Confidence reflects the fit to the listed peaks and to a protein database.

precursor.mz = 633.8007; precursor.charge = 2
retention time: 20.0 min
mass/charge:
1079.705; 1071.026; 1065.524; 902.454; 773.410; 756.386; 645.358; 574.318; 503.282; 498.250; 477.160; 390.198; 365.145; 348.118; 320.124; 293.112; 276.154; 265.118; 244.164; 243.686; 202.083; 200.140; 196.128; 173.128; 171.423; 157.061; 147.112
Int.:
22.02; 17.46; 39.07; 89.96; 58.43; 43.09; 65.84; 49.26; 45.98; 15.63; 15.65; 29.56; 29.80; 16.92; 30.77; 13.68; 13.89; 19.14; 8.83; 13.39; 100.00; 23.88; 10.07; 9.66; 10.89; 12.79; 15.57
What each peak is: 147.112 y1, 276.154 y2, 390.198 y3, 503.282 y4, 574.318 y5, 645.358 y6, 773.410 y7, 902.454 y8, 1065.524 y9, 202.083 b2, 365.145 b3, 756.386 y7-NH3, 348.118 b3-NH3, 477.160 b4-NH3, 265.118 internal YE-CO, 293.112 internal YE
Likeliest peptide: SNYEQAALNEK [very high]
PTMs: none; Elemental formula: C53H83N15O21; Calculated mass: 1265.5888 Da; Precursor mass error: -1.5 ppm; Explained intensity: 79%; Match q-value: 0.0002; Order taken from the database: S1-N2

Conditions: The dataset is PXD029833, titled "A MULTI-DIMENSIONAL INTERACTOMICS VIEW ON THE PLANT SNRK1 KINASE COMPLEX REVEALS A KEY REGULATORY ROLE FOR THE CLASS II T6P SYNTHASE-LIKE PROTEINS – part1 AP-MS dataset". Material from Arabidopsis thaliana was analysed. Enzyme used for proteolysis: trypsin.